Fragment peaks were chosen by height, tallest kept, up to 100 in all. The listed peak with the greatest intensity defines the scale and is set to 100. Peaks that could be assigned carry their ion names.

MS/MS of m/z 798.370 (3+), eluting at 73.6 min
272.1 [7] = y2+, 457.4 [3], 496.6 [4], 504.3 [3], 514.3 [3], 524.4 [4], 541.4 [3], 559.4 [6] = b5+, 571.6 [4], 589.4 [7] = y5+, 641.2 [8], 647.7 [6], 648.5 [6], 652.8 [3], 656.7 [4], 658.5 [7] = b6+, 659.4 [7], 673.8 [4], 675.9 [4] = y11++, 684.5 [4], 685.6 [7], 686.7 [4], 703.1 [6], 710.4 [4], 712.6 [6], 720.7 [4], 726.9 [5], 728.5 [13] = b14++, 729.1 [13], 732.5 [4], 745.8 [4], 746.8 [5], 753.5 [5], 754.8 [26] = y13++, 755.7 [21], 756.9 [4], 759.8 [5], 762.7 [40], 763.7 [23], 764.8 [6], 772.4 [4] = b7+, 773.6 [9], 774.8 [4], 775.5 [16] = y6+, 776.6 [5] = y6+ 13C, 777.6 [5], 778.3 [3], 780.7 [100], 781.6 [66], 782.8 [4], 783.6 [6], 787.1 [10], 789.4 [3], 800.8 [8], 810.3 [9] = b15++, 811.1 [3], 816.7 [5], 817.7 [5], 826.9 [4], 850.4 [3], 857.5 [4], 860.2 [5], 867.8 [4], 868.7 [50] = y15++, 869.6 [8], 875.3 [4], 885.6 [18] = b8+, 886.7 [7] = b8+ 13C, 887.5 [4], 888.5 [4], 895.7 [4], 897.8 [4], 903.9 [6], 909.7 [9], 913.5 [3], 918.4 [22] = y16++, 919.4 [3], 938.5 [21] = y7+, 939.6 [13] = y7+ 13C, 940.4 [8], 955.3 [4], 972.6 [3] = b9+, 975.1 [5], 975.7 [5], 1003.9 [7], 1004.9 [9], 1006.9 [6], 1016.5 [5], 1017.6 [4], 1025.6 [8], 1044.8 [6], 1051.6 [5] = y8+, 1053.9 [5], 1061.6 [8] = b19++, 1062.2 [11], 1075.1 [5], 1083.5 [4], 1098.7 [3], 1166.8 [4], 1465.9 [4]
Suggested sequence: DNDTIVNLSAGQNIYWDSDPR
Probability: 99%
PTMs: none; Chemical formula: C102H153N29O38; Share of listed intensity explained: 28%; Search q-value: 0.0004; Source protein: Listeria/Bacterioides repeat-containing protein (SAMN02745229_03511, A0A1M6DFM6); Protein positions: 1052-1072; Residues whose order the peaks leave open: D1-I5, G11-N13, D17-D19, P20-R21

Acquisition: Digestion of the proteins employed trypsin. The experiment used CID for fragmentation. Expect fragment mass errors of up to 0.5 m/z.